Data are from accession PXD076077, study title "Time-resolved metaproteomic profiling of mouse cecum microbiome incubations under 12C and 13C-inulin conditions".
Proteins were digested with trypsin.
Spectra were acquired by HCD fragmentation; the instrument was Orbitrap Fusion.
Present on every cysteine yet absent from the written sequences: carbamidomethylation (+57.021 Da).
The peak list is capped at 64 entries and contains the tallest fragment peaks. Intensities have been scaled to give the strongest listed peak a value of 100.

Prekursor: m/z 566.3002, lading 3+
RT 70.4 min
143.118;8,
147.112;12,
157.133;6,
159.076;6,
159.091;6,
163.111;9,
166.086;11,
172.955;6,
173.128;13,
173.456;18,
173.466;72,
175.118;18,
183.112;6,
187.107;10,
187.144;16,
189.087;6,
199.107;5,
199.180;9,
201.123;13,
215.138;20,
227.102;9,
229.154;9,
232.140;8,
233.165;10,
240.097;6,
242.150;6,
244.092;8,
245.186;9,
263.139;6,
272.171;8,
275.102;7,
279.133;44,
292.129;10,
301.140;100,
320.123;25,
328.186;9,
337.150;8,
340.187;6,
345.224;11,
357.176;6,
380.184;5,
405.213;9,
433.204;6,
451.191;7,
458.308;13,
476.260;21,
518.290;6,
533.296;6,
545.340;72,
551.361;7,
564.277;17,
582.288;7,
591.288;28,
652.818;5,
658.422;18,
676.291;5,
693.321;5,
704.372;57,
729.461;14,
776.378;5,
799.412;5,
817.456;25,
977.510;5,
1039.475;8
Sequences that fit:
1) EPQNLEEQAISLIGR | 0.99
Modified residues: none; Formula: C72H121N21O26; Calculated mass: 1695.8792 Da; Mass error: -0.2 ppm; Share of listed intensity explained: 24%; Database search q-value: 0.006; Precursor neutral mass: 1695.879 Da; Order not fixed by the main ion series: E1-P2, Q3-L5, E6-Q8
Ion assignments: {"y1": 175.118, "y2": 232.140, "y3": 345.224, "y4": 458.308, "y5": 545.340, "y6": 658.422, "y7": 729.461, "b2": 227.102, "b5": 582.288, "b9": 1039.475, "b3-H2O": 337.150, "b4-H2O": 451.191, "b5-H2O": 564.277, "b6-H2O": 693.321, "a2": 199.107, "int(NLE)": 357.176}